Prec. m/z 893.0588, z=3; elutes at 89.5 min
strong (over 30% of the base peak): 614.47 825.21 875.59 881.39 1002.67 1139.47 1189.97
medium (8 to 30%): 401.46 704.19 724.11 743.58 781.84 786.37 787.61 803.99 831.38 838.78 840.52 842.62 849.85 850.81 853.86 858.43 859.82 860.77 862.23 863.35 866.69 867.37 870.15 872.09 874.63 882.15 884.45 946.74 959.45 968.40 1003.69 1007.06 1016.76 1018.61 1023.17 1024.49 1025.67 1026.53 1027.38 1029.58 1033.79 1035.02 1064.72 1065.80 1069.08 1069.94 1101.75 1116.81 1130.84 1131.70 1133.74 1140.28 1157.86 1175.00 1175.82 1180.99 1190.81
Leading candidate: GIETPQC(+57.02)DQSTGQC(+71.04)VC(+57.02)VEGVEGPR
P(correct): 0.35
Alternatives: n/a
Neutral mass: 2676.155 Da
Labelled peaks: 614.47: y(6), 743.58: y(7), 842.62: y(8), 1002.67: y(9), 1101.75: y(10), 781.84: y(14)++, 825.21: y(15)++, 946.74: y(17)++, 1026.53: y(18)++, 1139.47: y(20)++, 1189.97: y(21)++, 401.46: b(4), 786.37: b(7), 1029.58: b(9), 1116.81: b(10), 838.78: b(15)++, 968.40: b(17)++, 1003.69: y(9) M+1

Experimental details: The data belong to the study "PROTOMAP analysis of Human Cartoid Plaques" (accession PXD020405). Source organism: Homo sapiens. Cleavage enzyme: trypsin. MS/MS fragmentation: CID. Fragment tolerance: 0.5 m/z.